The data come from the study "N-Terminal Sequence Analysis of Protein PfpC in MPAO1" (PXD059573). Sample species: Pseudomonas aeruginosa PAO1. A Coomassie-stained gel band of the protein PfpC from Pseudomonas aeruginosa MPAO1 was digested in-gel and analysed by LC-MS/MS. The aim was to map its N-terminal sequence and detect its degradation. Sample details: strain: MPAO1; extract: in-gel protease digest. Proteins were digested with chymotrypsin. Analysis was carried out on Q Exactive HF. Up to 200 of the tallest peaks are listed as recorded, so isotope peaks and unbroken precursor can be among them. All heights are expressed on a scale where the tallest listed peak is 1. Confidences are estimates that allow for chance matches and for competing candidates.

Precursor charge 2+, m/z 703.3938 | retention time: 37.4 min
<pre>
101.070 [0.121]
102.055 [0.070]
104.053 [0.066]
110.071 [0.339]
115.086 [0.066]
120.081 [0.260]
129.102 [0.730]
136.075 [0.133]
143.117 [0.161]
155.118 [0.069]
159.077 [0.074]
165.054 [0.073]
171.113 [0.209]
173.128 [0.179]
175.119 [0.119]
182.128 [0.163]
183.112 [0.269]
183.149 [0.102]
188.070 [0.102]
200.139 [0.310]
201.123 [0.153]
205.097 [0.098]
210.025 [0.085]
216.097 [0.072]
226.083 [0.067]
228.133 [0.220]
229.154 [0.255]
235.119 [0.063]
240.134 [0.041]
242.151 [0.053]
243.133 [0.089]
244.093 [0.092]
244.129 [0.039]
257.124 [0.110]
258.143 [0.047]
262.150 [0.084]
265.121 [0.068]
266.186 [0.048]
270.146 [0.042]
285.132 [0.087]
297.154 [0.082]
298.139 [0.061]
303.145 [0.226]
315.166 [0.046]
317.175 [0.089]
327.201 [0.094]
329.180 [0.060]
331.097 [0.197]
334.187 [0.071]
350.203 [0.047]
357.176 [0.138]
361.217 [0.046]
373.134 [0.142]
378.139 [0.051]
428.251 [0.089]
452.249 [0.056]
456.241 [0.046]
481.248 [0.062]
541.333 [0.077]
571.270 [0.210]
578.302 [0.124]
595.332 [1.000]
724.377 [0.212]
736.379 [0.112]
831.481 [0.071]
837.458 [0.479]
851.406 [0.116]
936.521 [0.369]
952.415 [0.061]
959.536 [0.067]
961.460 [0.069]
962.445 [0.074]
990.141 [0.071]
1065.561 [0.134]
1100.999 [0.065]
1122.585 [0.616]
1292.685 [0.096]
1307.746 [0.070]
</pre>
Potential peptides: {"IGIGEVLEPHVSR": "secure, 99%"}
Modifications: none | Chemical formula: C62H104N18O19 | Precursor mass error: +0.4 ppm | Intensity explained: 42% | Backbone bonds with an ion: 11 of 12 | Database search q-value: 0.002 | Protein match: Putative 2C-like protein phosphatase (PA4673.14, C6JW52) | Residues: 191-203 | Precursor neutral mass: 1404.773 Da | Stretches of unproven order: P9-H10
What each peak is: 175.119 [y1 +R]; 262.150 [y2 +S]; 361.217 [y3 +V]; 595.332 [y5 +PH]; 724.377 [y6 +E]; 837.458 [y7 +L]; 936.521 [y8 +V]; 1065.561 [y9 +E]; 1122.585 [y10 +G]; 1292.685 [y12 +GI]; 171.113 [b2 +IG]; 481.248 [y4-NH3]; 578.302 [y5-NH3]; 266.186 [b3-H2O]; 452.249 [b5-H2O]; 143.117 [a2]; 228.133 [int GIG]; 334.187 [int PHV]; 357.176 [int GIGE]; 102.055 [imm E]; 110.071 [imm H]